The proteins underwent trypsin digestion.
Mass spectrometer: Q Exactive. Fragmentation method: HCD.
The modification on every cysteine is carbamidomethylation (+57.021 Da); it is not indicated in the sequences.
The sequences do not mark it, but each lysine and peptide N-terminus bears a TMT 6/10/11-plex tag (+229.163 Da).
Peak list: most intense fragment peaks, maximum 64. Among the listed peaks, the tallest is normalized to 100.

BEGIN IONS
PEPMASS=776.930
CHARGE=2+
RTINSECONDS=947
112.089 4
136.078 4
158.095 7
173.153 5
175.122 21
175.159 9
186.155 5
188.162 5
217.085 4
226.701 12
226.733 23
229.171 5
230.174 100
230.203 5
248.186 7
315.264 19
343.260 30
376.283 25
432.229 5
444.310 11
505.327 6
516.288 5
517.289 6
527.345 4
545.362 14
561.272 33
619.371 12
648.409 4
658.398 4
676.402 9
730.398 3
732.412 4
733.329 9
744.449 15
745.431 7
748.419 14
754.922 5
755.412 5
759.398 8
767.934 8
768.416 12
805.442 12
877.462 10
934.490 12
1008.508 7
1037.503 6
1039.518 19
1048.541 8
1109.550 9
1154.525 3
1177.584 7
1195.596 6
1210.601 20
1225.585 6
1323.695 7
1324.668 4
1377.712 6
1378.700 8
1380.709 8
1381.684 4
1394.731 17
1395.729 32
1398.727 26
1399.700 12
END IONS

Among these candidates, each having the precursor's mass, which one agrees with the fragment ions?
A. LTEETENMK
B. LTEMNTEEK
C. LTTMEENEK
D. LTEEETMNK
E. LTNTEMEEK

Candidate C, LTTMEENEK.

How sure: firm
Peaks accounted for:
  230.17 whole tag
  315.26 a1
  343.26 b1
  376.28 y1
  444.31 b2
  505.33 y2
  527.35 b3-H2O
  545.36 b3
  619.37 y3
  648.41 a4
  658.40 b4-H2O
  676.40 b4
  730.40 y4-H2O
  748.42 y4
  767.93 prec-H2O++
  768.42 prec-NH3++
  805.44 b5
  877.46 y5
  934.49 b6
  1008.51 y6
  1048.54 b7
  1109.55 y7
  1177.58 b8
  1210.60 y8